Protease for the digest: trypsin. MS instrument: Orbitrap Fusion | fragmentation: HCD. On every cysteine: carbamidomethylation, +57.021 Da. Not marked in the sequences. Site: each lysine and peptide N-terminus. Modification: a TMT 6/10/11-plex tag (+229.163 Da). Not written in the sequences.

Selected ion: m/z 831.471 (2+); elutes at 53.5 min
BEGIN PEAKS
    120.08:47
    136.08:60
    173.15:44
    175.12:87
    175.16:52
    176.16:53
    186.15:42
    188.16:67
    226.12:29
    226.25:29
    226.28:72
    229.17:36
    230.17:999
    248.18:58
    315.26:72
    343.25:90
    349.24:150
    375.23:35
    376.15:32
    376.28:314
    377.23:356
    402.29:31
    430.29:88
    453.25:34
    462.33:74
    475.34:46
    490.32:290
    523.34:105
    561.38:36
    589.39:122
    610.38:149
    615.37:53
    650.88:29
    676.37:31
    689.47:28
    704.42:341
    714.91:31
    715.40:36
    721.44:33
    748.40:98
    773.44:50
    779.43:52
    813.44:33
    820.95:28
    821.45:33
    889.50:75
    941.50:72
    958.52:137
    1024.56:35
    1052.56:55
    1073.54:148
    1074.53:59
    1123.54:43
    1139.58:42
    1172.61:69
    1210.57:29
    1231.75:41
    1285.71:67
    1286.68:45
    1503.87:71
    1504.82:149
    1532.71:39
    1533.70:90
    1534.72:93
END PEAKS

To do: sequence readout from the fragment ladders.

Taking the precursor at m/z 831.471 with its charge of 2+, we get a neutral mass of 1660.927 Da.

y series | from C-terminus | start H2O + H+ (19.018):
y1 376.28: +357.26 = K(+229.16)
y2 523.34: +147.06 = F
y3 610.38: +87.04 = S
y4 773.44: +163.06 = Y
y6 958.52: +185.08 = a gap that fits A + N, or G + Q (order open)
y7 1073.54: +115.02 = D
y8 1172.61: +99.07 = V
y9 1285.71: +113.10 = L/I
Step from the final y ion to the whole peptide (MH+): 376.22 = F with the terminal +229.16

Starting from a proton (1.007), the b series reads from the N-terminus:
b1 377.23: +376.22 = F with the terminal +229.16
b2 490.32: +113.09 = L/I
b3 589.39: +99.07 = V
b4 704.42: +115.03 = D
b6 889.50: +185.08 = a gap that fits A + N, or G + Q (order open)
b7 1052.56: +163.06 = Y
b8 1139.58: +87.02 = S
Gap between the last b ion and the whole peptide (MH+, less water): 504.34 = a gap that fits F + K(+229.16) (order open)

Sequence with mass gaps: FLVD(185.08 Da)YSFK. Any L could be I.

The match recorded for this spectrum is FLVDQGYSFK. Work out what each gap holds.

185.08: QG, 185.080 by calculation
The peptide's calculated mass is 1660.923 Da.

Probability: 0.99
Marked peaks: 120.08 (immonium F), 136.08 (immonium Y), 230.17 (tag ion), 349.24 (a(1)), 376.28 (y(1)), 377.23 (b(1)), 462.33 (a(2)), 490.32 (b(2)), 523.34 (y(2)), 589.39 (b(3)), 610.38 (y(3)), 704.42 (b(4)), 773.44 (y(4)), 889.50 (b(6)), 941.50 (y(6)-NH3), 958.52 (y(6)), 1024.56 (a(7)), 1052.56 (b(7)), 1073.54 (y(7)), 1139.58 (b(8)), 1172.61 (y(8)), 1285.71 (y(9))